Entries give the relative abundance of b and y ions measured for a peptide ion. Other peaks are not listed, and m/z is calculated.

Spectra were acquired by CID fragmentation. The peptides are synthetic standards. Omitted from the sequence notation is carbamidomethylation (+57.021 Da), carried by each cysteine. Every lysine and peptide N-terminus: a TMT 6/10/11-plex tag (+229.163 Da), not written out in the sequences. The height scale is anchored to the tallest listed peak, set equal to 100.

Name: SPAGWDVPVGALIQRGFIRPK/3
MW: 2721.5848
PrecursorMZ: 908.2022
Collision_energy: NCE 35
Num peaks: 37
317.2022 6 b1
376.2757 8 y1
473.3285 10 y2
473.8054 3 y6^2+
485.2921 2 b3
542.3136 2 b4
551.8560 1 y7^2+
629.4296 2 y3
672.4273 1 y9^2+
728.3929 4 b5
728.9693 1 y10^2+
742.5137 2 y4
764.4879 2 y11^2+
792.9986 2 y12^2+
842.5328 7 y13^2+
843.4199 36 b6
889.5821 27 y5
891.0592 13 y14^2+
917.5123 1 b16^2+
940.5934 100 y15^2+
942.4882 9 b7
946.6036 7 y6
991.0465 3 b17^2+
998.1069 9 y16^2+
1039.5410 3 b8
1047.5885 4 b18^2+
1091.1465 6 y17^2+
1102.7047 2 y7
1119.6572 8 y18^2+
1125.6390 6 b19^2+
1138.6094 2 b9
1155.1758 6 y19^2+
1174.1654 4 b20^2+
1195.6309 6 b10
1203.7021 60 y20^2+
1230.7632 2 y8
1266.6680 6 b11

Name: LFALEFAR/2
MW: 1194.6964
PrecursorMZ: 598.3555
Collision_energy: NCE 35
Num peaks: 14
175.1190 6 y1
246.1561 2 y2
343.2543 25 b1
393.2245 54 y3
490.3227 18 b2
522.2671 5 y4
561.3598 24 b3
635.3511 8 y5
674.4438 27 b4
706.3882 20 y6
803.4865 100 b5
853.4567 61 y7
950.5549 28 b6
1021.5920 24 b7

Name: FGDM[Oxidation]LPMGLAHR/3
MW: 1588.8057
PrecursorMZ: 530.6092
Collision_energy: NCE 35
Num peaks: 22
175.1190 20 y1
248.6532 10 y4^2+
277.1639 7 y5^2+
312.1779 13 y2
377.2386 7 b1
383.2150 50 y3
391.2105 100 y7^2+
434.2601 7 b2
447.7525 13 y8^2+
496.2990 27 y4
521.2703 27 y9^2+
549.2870 47 b3
553.3205 100 y5
578.7837 7 y10^2+
607.2944 3 y11^2+
684.3610 27 y6
696.3224 87 b4
708.3543 20 b11^2+
781.4138 100 y7
809.4065 100 b5
906.4592 3 b6
1094.5212 7 b8

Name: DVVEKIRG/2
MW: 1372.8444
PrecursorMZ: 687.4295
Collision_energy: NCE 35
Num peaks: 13
345.1971 14 b1
351.7448 9 y4^2+
416.2661 4 y5^2+
444.2656 7 b2
465.8003 1 y6^2+
515.3209 100 b5^2+
543.3340 8 b3
571.8629 14 b6^2+
672.3766 28 b4
702.4824 33 y4
831.5250 5 y5
930.5934 6 y6
1029.6345 12 b5